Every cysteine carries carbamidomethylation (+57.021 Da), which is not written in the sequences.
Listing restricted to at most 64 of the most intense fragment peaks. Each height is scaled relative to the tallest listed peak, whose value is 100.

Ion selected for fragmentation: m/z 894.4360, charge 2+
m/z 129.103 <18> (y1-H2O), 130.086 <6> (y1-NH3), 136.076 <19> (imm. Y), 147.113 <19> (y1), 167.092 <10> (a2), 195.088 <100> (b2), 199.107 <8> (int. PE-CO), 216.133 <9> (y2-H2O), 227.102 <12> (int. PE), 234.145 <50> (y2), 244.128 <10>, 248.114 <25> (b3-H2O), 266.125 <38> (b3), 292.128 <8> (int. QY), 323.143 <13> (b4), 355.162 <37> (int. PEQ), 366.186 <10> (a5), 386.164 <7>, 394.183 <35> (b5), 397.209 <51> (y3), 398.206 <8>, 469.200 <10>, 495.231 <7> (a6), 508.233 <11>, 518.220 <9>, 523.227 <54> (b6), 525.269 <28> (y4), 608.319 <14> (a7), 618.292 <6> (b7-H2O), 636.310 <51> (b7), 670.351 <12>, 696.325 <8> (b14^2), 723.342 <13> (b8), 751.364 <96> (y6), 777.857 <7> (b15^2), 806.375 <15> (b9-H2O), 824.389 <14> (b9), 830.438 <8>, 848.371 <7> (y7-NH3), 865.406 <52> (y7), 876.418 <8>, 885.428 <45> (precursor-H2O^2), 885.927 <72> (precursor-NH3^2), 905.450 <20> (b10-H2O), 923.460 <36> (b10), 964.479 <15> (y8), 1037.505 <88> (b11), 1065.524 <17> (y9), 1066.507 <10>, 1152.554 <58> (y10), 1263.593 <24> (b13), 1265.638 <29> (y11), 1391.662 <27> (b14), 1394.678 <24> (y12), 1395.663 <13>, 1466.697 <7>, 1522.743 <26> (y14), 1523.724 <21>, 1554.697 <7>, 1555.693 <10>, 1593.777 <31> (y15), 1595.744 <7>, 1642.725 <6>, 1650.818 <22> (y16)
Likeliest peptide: HGAGAEISTVNPEQYSK
Confidence in the match: 0.99
Molecular formula: C76H118N22O28; Monoisotopic mass: 1786.8486 Da; Explained intensity: 89%; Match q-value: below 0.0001; Observed mass: 1786.857 Da; Residues the ladder does not order: P12-E13

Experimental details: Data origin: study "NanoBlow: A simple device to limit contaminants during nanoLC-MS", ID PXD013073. The sample was taken from Mus musculus. The study tests a simple gas-curtain device (NanoBlow) that keeps contaminant ions out of the mass spectrometer inlet during nanoLC-MS. A mouse brain tryptic digest was injected repeatedly at two peptide loads to follow contaminant build-up and peptide identifications over many injections. The sample: material: brain tryptic digest; dose: 100 ng peptide injected. Cleavage enzyme: trypsin. The instrument in this experiment was Q Exactive; ions were fragmented by HCD.